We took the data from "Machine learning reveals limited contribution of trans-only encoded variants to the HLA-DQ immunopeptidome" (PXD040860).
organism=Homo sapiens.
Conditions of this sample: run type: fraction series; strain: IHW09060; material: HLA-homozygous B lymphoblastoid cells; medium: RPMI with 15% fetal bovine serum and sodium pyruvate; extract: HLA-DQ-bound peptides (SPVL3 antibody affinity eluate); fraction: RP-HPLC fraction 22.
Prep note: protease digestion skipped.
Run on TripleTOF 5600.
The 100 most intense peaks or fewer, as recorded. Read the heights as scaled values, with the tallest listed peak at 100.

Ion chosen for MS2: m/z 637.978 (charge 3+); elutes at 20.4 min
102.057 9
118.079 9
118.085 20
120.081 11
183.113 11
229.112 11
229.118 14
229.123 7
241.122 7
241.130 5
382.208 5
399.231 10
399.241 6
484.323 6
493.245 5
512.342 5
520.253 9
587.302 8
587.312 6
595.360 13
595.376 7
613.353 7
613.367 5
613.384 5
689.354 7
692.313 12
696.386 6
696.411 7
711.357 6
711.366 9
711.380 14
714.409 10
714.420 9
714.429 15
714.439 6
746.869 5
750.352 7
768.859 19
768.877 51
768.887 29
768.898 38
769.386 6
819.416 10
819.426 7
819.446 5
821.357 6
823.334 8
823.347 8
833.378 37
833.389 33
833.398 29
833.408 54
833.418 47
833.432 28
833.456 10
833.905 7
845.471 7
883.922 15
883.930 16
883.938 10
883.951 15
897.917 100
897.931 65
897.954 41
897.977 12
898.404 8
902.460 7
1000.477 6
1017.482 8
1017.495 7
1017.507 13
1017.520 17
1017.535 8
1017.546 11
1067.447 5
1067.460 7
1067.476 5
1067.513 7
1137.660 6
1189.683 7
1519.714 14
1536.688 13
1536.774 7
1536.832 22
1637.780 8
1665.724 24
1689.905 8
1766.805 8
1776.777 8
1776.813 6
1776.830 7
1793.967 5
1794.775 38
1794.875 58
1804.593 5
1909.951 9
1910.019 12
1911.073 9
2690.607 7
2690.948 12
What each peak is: 118.085: y1 +V; 1067.460: y9; 399.231: b3 +REL; 613.367: b5 +LT; 714.409: b6 +T; 845.471: b7 +M; 902.460: b8 +G; 1017.507: b9 +D; 587.302: b10++ +R; 711.366: b12++ +FT; 1536.774: b13 +D; 768.877: b13++; 833.398: b14++ +E; 1794.875: b15 +E; 897.917: b15++; 229.118: y2-H2O; 692.313: y12-NH3++; 382.208: b3-NH3; 595.360: b5-H2O; 696.411: b6-H2O; 1000.477: b9-NH3; 1519.714: b13-NH3; 1776.830: b15-H2O; 520.253: int(DRFT); 102.057: immonium E; 120.081: immonium F; 769.386: b13++ iso1
Match: RELLTTMGDRFTDEEV (confidence 0.99)
Mods: none | Formula: C80H130N22O30S | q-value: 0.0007 | Order not fixed by the main ion series: R1-L3, L4-T5, F11-T12